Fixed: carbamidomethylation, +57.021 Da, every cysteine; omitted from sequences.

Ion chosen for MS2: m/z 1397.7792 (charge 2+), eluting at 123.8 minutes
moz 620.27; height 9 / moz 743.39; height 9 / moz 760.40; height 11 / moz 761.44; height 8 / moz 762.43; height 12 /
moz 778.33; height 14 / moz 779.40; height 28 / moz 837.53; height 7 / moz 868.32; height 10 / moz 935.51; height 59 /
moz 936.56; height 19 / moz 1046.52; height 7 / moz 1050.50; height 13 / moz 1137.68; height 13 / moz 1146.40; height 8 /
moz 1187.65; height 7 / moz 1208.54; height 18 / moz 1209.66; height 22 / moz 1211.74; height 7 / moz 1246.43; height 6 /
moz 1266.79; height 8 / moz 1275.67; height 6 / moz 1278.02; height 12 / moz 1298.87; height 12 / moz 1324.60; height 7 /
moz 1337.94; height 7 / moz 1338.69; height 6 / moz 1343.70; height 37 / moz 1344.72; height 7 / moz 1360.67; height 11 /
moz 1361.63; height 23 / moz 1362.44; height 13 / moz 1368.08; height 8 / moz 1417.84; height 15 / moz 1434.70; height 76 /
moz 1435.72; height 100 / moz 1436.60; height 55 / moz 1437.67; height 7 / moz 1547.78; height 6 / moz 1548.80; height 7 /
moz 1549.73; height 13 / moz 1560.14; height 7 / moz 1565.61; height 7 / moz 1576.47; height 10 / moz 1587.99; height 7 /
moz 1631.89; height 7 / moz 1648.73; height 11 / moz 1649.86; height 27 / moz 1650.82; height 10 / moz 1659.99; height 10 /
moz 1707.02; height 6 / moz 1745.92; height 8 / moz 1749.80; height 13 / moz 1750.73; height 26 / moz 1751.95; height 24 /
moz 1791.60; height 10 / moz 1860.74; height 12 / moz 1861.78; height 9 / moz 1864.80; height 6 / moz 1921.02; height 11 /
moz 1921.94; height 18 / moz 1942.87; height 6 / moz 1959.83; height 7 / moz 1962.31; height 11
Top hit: GLAHQLASPGLTTLPEASDVGSITLALR[+6.0201]
Confidence: fairly high
Modified residues: a heavy SILAC label on R28
Share of listed intensity explained: 38%
Bonds covered: 10 of 27
Protein's organism: Homo sapiens
Neutral mass: 2793.544 Da
Residues whose order the peaks leave open: G1-L6, A7-S8, P9-L11, P15-A17, V20-G21, S22-R28
Peak assignments: 779.40 is y7, 935.51 is y9, 1050.50 is y10, 1137.68 is y11, 1434.70 is y14, 1547.78 is y15, 1648.73 is y16, 1749.80 is y17, 620.27 is b6, 778.33 is b8, 1146.40 is b12, 1360.67 is b14, 762.43 is y7-17, 1631.89 is y16-17, 760.40 is b8-18, 1343.70 is b14-17, 1208.54 is y12 or y24^2, 936.56 is y9 13C, 1344.72 is b14-17 13C

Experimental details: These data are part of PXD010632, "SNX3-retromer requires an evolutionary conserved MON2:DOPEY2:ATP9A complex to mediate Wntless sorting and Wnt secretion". The material is from Homo sapiens. Experimental condition: strain: RPE-1; material: cell lysate; extract: GFP nanotrap immunoprecipitation; silac channels: GFP (light), GFP-SNX3 (medium), GFP-SNX12 (heavy). Enzymatic digestion was performed using trypsin. Run on LTQ Orbitrap Velos, fragmented with CID. The fragment scans are low resolution (about ±0.5 m/z).